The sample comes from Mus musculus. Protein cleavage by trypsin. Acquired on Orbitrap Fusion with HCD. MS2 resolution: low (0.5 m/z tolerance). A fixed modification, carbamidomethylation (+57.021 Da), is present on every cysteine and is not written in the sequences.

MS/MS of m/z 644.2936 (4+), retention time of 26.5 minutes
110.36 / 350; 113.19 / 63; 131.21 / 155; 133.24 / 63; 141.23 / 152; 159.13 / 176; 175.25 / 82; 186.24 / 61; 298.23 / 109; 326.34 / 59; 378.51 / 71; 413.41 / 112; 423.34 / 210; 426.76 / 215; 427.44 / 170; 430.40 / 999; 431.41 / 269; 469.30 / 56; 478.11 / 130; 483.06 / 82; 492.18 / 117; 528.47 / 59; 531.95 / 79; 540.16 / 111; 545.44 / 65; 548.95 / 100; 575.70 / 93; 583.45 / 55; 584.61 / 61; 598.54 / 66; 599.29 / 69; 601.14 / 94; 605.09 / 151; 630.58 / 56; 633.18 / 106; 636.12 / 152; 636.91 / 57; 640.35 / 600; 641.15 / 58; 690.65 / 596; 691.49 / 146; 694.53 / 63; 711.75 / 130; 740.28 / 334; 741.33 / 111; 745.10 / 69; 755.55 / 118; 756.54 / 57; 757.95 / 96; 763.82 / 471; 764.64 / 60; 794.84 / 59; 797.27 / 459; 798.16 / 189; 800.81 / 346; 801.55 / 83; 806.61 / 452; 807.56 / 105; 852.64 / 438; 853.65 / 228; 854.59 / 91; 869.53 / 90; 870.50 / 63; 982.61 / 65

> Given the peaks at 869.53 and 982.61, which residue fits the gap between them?
A residue mass of 113.08, that of leucine or isoleucine (L/I), matches the observed gap of 113.08.

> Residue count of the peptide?
23 residues long.

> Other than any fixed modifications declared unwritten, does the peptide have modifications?
No, nothing to report.

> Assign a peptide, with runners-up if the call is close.
GTQGVHCEINVDDCHPPLDPASR
Match confidence: 99%

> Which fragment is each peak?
{"imm. H": 110.36, "a2": 131.21, "b2-18": 141.23, "b2": 159.13, "y1": 175.25, "b4-18": 326.34, "y7^2": 378.51, "y4-17": 413.41, "y4": 430.40, "y4 isotope": 431.41, "b9^2": 492.18, "y5-17": 528.47, "y14^3": 531.95, "y5": 545.44, "b10^2": 548.95, "b11^2": 598.54, "y11^2": 633.18, "y12^2": 690.65, "y18^3": 711.75, "y13^2 or b7": 740.28, "y7": 755.55, "y7 isotope": 756.54, "y20^3": 763.82, "y14^2": 797.27, "b22^3": 800.81, "y8": 852.64, "b8": 869.53, "b8 isotope": 870.50, "b9": 982.61}

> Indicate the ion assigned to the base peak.
Ion y4 is the peak at m/z 430.40: the last 4 residues (PASR), charge 1+.

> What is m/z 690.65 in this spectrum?
mz=690.65; ion=y12^2; description=the last 12 residues (DDCHPPLDPASR), charge 2+

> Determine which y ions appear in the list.
y1, y4, y5, y7, y8, y11, y12, y14, y18 and y20.